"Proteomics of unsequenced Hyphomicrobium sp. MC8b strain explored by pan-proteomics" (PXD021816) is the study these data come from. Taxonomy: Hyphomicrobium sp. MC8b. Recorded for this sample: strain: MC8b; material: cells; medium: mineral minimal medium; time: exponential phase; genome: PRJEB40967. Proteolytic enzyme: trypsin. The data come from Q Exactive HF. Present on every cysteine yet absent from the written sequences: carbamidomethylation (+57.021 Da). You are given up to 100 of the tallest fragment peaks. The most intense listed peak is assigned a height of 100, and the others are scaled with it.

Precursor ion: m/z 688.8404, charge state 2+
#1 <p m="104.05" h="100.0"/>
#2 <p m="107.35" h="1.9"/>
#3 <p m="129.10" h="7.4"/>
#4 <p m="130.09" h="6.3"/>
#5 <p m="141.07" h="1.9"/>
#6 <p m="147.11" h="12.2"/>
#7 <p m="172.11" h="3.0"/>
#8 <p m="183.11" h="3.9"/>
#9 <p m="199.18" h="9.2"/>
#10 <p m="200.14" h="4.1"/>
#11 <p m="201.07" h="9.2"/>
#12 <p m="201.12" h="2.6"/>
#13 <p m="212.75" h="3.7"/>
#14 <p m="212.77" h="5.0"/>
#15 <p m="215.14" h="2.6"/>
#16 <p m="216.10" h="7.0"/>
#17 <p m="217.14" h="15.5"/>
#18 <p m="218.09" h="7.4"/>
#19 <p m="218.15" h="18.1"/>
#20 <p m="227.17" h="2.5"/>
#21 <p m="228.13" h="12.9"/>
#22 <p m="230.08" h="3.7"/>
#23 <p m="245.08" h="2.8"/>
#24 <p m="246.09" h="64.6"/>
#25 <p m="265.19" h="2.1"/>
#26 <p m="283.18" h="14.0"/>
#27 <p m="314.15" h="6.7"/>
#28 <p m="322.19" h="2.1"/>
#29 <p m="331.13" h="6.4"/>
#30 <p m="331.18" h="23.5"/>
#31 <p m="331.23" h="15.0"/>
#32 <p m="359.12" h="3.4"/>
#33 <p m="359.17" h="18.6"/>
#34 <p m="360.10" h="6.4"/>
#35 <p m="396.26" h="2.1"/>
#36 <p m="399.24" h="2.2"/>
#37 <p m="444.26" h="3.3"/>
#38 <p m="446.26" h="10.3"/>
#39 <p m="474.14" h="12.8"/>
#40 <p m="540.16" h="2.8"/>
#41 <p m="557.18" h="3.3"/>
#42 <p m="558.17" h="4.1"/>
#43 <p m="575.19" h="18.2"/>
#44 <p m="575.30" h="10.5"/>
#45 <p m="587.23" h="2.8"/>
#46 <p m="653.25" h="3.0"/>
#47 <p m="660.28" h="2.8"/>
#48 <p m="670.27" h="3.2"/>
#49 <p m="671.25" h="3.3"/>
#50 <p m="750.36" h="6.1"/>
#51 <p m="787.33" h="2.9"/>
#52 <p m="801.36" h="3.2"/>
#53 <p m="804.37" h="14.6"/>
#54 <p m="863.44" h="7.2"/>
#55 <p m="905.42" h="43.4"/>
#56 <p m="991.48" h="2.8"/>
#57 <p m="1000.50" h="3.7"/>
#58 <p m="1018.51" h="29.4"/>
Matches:
  GGMILTNDEDIAK, probability 0.99
Chemical formula: C57H97N15O22S
Calculated mass: 1375.6653 Da
Share of listed intensity explained: 74%
Backbone bonds with an ion: 9 of 12
Observed mass: 1375.666 Da
Peak identities:
104.05  immonium M
129.10  y1-H2O
130.09  y1-NH3
147.11  y1
199.18  int IL-CO
200.14  y2-H2O
201.12  y2-NH3
215.14  int LT
216.10  int TN
218.09  a3
218.15  y2
227.17  int IL
230.08  int ND
245.08  int DE
246.09  b3
331.13  int TND
331.18  a4
331.23  y3
359.17  b4
360.10  int DED
446.26  y4
474.14  int NDED
575.30  y5
804.37  y7
905.42  y8
1000.50  y9-H2O
1018.51  y9